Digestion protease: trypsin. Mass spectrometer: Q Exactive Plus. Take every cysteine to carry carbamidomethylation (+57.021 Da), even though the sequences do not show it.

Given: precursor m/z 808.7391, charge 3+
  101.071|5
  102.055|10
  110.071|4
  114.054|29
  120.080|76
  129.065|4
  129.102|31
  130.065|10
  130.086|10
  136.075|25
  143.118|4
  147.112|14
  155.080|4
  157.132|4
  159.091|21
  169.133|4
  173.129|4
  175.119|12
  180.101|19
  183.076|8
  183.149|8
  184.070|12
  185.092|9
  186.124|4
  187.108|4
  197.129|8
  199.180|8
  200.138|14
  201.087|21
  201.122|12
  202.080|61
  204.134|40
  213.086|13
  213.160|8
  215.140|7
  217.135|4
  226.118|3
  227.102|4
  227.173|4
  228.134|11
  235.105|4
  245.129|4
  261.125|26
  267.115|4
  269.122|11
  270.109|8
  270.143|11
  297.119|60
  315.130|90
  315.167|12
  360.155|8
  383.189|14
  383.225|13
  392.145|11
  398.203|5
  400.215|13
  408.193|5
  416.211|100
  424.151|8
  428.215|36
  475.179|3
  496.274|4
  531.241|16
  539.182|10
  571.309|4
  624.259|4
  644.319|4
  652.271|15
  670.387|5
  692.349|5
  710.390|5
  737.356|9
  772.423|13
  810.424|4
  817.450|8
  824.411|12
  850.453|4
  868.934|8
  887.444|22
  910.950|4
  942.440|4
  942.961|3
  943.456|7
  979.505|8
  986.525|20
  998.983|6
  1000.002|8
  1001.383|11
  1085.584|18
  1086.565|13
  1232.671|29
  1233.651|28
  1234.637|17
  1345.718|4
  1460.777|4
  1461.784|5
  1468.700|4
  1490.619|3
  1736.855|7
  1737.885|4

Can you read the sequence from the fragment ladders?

The precursor at m/z 808.7391 with charge 3+ has a neutral mass of 2423.195 Da.

From a start of water plus a proton (19.018), the y ions read from the C-terminal end:
y1 147.112: +128.094 = K
y2 204.134: +57.022 = G
y4 416.211: +212.077 = perhaps D + P (order unknown)
y5 531.241: +115.030 = D
y6 644.319: +113.078 = L/I
y7 772.423: +128.104 = K
y8 887.444: +115.021 = D
y9 986.525: +99.081 = V
y10 1085.584: +99.059 = V
y11 1232.671: +147.087 = F
y13 1460.777: +228.106 = perhaps D + L/I, or E + V, or M + P (order unknown)
Remaining mass between the last y ion and MH+: 963.43 = a gap that this step does not resolve

b ladder from the N-terminus, baseline proton = 1.007:
b1 114.054: +113.047 = A with the terminal +42.01
b2 201.087: +87.033 = S
b3 315.130: +114.043 = N
b4 428.215: +113.085 = L/I

The complement of y 1460.777 lies 536.22 from b 428.215: a gap that this step does not resolve

What the steps support is [Acetyl]-ASNL{536.22}{228.106}FVVDKLD{212.077}GK; they leave the rest open. L is written for L/I.

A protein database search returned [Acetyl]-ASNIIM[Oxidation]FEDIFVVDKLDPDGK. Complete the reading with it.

536.22 = IM[Oxidation]FE (calculated 536.230)
228.106 = DI (calculated 228.111)
212.077 = PD (calculated 212.080)
Calculated mass 2423.193 Da; observed 2423.195 Da.

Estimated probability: 0.99
Annotated peaks:
| m/z | ion |
|---|---|
| 102.055 | imm. E |
| 114.054 | b1 |
| 120.080 | imm. F |
| 129.102 | y1-H2O |
| 130.086 | y1-NH3 |
| 147.112 | y1 |
| 183.076 | b2-H2O |
| 184.070 | int(SN-H2O) |
| 185.092 | int(DP-CO) |
| 186.124 | y2-H2O |
| 187.108 | y2-NH3 |
| 199.180 | int(II-CO) |
| 200.138 | int(NI-CO) |
| 201.087 | b2 |
| 202.080 | int(SN) |
| 204.134 | y2 |
| 213.086 | int(DP) |
| 227.173 | int(II) |
| 228.134 | int(NI) |
| 261.125 | int(IM[Oxidation]) |
| 270.109 | int(PDG) |
| 297.119 | b3-H2O |
| 315.130 | b3 |
| 315.167 | int(SNI) |
| 392.145 | int(FED) |
| 398.203 | y4-H2O |
| 400.215 | a4 |
| 408.193 | int(IM[Oxidation]F) |
| 416.211 | y4 |
| 424.151 | int(M[Oxidation]FE) |
| 428.215 | b4 |
| 531.241 | y5 |
| 539.182 | int(M[Oxidation]FED) |
| 644.319 | y6 |
| 772.423 | y7 |
| 868.934 | y15++ |
| 887.444 | y8 |
| 942.440 | y16++ |
| 986.525 | y9 |
| 998.983 | y17++ |
| 1085.584 | y10 |
| 1232.671 | y11 |
| 1345.718 | y12 |
| 1460.777 | y13 |
| 1461.784 | y13 isotope |
| 1736.855 | y15 |